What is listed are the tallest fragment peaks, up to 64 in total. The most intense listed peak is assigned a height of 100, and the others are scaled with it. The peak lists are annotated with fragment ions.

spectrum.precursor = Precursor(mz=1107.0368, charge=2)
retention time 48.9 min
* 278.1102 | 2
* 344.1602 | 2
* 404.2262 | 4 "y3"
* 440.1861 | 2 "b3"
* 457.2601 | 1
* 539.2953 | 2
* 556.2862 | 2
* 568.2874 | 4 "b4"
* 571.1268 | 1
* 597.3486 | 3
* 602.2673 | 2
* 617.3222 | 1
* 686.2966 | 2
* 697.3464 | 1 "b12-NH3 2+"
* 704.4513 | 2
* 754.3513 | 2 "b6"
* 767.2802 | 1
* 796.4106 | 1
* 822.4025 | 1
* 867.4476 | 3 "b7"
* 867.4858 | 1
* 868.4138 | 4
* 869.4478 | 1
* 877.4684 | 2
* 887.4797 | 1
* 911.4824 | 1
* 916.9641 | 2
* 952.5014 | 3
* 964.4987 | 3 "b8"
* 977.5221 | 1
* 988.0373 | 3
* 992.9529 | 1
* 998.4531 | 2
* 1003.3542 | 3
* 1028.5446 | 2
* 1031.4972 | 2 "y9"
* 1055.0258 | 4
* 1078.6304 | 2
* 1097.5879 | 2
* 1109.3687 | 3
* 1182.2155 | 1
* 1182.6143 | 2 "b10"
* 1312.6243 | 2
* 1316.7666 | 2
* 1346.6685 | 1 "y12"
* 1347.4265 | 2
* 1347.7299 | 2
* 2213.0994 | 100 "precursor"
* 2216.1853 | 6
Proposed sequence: FYEKEGLPAFPMGNIDQTR 0.90
Precursor mass error: -1.5 ppm
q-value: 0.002
Protein: Ketol-acid reductoisomerase, chloroplastic (At3g58610, Q05758)
Organism: Arabidopsis thaliana
Neutral mass: 2212.059 Da
Order not fixed by the main ion series: F1-E3, E5-G6, A9-F10, P11-D16, Q17-R19

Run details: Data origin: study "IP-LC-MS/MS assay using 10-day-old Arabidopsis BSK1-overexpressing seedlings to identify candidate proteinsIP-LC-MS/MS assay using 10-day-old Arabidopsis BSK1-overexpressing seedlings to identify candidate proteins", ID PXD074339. The biological material was derived from Arabidopsis thaliana. Sample conditions: material: seedlings; time: 10 days; extract: anti-GFP immunoprecipitation. The sample was digested using trypsin. These are CID spectra acquired on timsTOF Pro.